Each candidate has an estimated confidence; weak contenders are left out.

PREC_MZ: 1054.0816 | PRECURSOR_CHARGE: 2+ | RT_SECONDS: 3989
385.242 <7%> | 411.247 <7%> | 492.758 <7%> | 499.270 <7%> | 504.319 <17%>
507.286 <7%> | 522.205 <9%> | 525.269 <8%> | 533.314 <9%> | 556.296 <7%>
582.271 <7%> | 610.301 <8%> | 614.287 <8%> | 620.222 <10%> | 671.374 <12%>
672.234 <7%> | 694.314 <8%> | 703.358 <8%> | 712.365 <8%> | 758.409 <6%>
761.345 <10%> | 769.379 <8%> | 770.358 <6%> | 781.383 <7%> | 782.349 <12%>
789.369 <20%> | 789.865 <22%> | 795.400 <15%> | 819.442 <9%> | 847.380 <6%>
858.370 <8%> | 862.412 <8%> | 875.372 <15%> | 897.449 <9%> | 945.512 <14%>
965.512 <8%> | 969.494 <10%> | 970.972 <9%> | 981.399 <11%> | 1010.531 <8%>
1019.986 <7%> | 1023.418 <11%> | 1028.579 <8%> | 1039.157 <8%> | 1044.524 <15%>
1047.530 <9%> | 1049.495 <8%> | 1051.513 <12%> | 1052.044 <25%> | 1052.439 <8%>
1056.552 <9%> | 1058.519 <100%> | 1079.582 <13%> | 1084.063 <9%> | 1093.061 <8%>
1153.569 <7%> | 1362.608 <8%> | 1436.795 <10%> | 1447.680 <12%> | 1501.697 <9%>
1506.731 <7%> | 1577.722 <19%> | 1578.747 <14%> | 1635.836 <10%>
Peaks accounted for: y9+ 1079.582; y12+ 1436.795; b6+ 671.374; b9+ 1028.579; y8-NH3+ 965.512
Suggested sequence: SKIENVFPLPLSNFFQVK
Assignment confidence: low, 60%
Precursor neutral mass: 2106.149 Da

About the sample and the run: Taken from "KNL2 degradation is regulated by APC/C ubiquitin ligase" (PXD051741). Organism: Arabidopsis thaliana. Sample details: extract: IgG bead affinity purification, in-gel tryptic digest. Proteins were proteolysed with trypsin. These spectra were measured on maXis.